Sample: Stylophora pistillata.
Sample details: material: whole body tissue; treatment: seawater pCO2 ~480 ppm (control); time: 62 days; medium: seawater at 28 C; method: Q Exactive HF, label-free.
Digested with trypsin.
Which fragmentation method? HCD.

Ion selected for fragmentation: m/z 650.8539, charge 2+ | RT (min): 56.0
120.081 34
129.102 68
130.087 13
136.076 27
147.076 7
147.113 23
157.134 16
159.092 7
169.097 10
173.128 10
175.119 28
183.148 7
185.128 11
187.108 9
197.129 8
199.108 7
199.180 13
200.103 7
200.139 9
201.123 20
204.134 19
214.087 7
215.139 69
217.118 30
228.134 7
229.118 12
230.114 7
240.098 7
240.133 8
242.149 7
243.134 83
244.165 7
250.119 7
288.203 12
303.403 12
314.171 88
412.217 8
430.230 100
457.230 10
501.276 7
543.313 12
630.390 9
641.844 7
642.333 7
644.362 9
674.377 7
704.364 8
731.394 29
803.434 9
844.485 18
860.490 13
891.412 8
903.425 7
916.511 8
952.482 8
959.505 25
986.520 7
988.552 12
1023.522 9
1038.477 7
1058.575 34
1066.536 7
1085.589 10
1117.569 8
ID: IEVDLSTIPEGK (near certain, 99%)
Formula: C57H97N13O21 | Precursor mass error: +0.8 ppm | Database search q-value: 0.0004 | Protein: Cytochrome b-c1 complex subunit Rieske, mitochondrial (Uqcrfs1, A0A2B4SWF3) | Position in protein: 148-159 | Measured neutral mass: 1299.693 Da
Marked peaks:
120.081 34 ?
129.102 68 y1-18
130.087 13 y1-17
136.076 27 ?
147.076 7 ?
147.113 23 y1
157.134 16 ?
159.092 7 ?
169.097 10 ?
173.128 10 int LS-28
175.119 28 ?
183.148 7 ?
185.128 11 ?
187.108 9 y2-17
197.129 8 ?
199.108 7 ?
199.180 13 ?
200.103 7 ?
200.139 9 ?
201.123 20 int LS
204.134 19 y2
214.087 7 ?
215.139 69 a2
217.118 30 ?
228.134 7 ?
229.118 12 int EV
230.114 7 ?
240.098 7 ?
240.133 8 ?
242.149 7 ?
243.134 83 b2
244.165 7 ?
250.119 7 ?
288.203 12 ?
303.403 12 ?
314.171 88 y6-17^2+
412.217 8 y4-18
430.230 100 y4
457.230 10 b4
501.276 7 ?
543.313 12 y5
630.390 9 ?
641.844 7 parent-18^2+
642.333 7 ?
644.362 9 y6
674.377 7 ?
704.364 8 ?
731.394 29 y7
803.434 9 ?
844.485 18 y8
860.490 13 ?
891.412 8 ?
903.425 7 ?
916.511 8 ?
952.482 8 ?
959.505 25 y9
986.520 7 ?
988.552 12 ?
1023.522 9 ?
1038.477 7 ?
1058.575 34 y10
1066.536 7 ?
1085.589 10 ?
1117.569 8 ?